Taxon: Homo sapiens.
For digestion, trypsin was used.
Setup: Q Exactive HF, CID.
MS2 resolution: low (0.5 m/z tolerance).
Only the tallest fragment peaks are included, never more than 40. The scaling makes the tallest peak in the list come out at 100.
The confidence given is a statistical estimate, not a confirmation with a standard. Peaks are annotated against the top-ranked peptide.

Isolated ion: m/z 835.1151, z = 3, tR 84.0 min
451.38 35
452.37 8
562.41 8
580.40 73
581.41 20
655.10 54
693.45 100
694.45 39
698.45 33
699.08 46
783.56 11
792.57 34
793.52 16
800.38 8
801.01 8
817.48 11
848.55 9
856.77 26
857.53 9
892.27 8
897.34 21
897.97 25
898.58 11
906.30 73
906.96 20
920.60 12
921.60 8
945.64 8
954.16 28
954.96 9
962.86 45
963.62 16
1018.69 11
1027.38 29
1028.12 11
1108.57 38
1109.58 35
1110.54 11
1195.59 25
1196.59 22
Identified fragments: 693.45: y3+, 906.30: b17++, 580.40: y2+, 655.10: y8++, 962.86: b18++, 694.45: y3+ isotope, 1108.57: b11+, 451.38: y1+, 792.57: y4+, 698.45: y9++, 1027.38: b19++, 856.77: b16++, 1195.59: b12+, 1196.59: b12+ isotope, 581.41: y2+ isotope, 793.52: y4+ isotope, 920.60: y5+, 783.56: y11++ or b15-H2O++, 562.41: y2-H2O+, 452.37: y1+ isotope, 921.60: y5+ isotope
Match: LGHVVM[+15.9949]GNNAVSPYQQVIEK[+304.2071]
Posterior probability: 0.90
Also possible: -
Mods: oxidation on M6 and a TMTpro tag on K20 | Chemical formula: C104[13C]7H180N28[15N]2O33S | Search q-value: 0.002 | Protein's organism: Homo sapiens | Neutral mass: 2502.323 Da